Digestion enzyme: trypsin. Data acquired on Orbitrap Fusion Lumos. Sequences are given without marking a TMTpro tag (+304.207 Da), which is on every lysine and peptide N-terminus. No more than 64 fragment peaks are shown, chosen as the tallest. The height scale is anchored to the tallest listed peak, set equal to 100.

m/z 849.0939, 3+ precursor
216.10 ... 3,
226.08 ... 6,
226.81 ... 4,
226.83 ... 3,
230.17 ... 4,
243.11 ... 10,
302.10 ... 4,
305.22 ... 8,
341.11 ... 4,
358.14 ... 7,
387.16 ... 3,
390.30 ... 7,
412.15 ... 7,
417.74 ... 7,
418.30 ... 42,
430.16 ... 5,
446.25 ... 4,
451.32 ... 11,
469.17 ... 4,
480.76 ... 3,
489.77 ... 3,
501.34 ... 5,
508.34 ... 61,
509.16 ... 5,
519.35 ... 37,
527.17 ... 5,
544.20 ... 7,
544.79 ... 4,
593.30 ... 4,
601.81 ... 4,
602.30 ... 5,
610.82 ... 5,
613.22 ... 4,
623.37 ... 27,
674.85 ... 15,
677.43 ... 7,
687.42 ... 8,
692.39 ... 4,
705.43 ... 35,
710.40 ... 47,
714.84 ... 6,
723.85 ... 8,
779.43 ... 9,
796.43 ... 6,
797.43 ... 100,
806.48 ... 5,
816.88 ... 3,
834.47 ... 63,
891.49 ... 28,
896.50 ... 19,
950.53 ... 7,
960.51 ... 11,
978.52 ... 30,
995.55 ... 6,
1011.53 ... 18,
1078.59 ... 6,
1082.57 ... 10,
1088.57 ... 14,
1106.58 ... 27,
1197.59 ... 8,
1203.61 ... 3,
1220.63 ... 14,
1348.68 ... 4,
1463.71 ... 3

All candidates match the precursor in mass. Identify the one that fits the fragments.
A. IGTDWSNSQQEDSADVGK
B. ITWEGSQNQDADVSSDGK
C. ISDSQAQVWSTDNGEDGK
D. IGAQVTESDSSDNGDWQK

B: ITWEGSQNQDADVSSDGK. Tally of matched b and y ions: 4 for A, 19 for B, 4 for C and 2 for D.

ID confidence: 0.99
Marked peaks: 451.32 [y1], 508.34 [y2], 623.37 [y3], 710.40 [y4], 797.43 [y5], 896.50 [y6], 1011.53 [y7], 1082.57 [y8], 1197.59 [y9], 418.30 [b1], 519.35 [b2], 705.43 [b3], 834.47 [b4], 891.49 [b5], 978.52 [b6], 1106.58 [b7], 1220.63 [b8], 1348.68 [b9], 1463.71 [b10], 692.39 [y4-H2O], 779.43 [y5-H2O], 501.34 [b2-H2O], 687.42 [b3-H2O], 960.51 [b6-H2O], 1088.57 [b7-H2O], 1203.61 [b8-NH3], 390.30 [a1], 677.43 [a3], 806.48 [a4], 950.53 [a6], 1078.59 [a7], 216.10 [int. SQ], 243.11 [int. QN], 302.10 [int. DAD], 358.14 [int. NQD], 387.16 [int. GSQN], 430.16 [int. QDAD], 305.22 [tag ion]